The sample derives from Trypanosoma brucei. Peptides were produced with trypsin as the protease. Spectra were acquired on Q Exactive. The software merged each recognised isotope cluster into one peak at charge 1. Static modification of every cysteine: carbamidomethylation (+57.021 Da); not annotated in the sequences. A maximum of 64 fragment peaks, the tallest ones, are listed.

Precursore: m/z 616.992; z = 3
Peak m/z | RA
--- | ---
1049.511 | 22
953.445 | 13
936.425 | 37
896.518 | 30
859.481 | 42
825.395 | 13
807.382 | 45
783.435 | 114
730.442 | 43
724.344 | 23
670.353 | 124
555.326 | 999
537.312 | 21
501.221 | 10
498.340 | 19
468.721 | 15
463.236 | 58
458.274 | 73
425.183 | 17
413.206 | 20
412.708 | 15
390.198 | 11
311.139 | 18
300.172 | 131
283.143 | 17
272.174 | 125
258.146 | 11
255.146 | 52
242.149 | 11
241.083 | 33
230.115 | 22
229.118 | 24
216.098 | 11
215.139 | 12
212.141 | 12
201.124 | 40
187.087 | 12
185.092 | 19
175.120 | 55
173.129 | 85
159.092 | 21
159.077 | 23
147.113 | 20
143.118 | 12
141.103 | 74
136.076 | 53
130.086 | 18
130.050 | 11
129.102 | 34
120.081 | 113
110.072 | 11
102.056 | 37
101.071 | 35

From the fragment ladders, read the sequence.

Precursor record: m/z 616.992 | charge 3+ | neutral mass 1847.954 Da.

y ladder from the C-terminus, baseline water + proton = 19.018:
y1 175.120: +156.102 = R
y2 272.174: +97.054 = P
y4 458.274: +186.100 = possibly S + V (order not shown)
y5 555.326: +97.052 = P
y6 670.353: +115.027 = D
y7 783.435: +113.082 = L/I
y8 896.518: +113.083 = L/I
Between the last y ion and the whole peptide (MH+): 952.44 = a gap that this step does not resolve

The b series is read from the N-terminus and starts from a proton (1.007):
b2 300.172: +299.165 = possibly L/I + W (order not shown)
b3 463.236: +163.064 = Y
b5 724.344: +261.108 = possibly F + N (order not shown)
b6 825.395: +101.051 = T
b7 953.445: +128.050 = Q

Together the steps give <299.165>Y<261.108>TQLLDP<186.100>PR, with each open stretch written as its mass. Each L may be isoleucine.

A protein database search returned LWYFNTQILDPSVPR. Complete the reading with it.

LW weighs 299.163, for the gap of 299.165.
FN weighs 261.111, for the gap of 261.108.
SV weighs 186.100, for the gap of 186.100.
Total: 1847.957 Da calculated, 1847.954 Da from the precursor.

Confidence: confident
What each peak is: 101.071 is immonium Q; 120.081 is immonium F; 136.076 is immonium Y; 159.092 is immonium W; 175.120 is y1; 185.092 is internal-PS; 201.124 is internal-LD-28; 216.098 is internal-NT; 229.118 is internal-LD; 230.115 is internal-TQ; 242.149 is internal-QI; 255.146 is y2-17; 272.174 is y2; 283.143 is internal-YF-28; 300.172 is b2; 311.139 is internal-YF; 413.206 is internal-LDPS; 425.183 is internal-YFN; 458.274 is y4; 463.236 is b3; 537.312 is y5-18; 555.326 is y5; 670.353 is y6; 724.344 is b5; 783.435 is y7; 807.382 is b6-18; 825.395 is b6; 896.518 is y8; 936.425 is b7-17; 953.445 is b7; 1049.511 is b8-17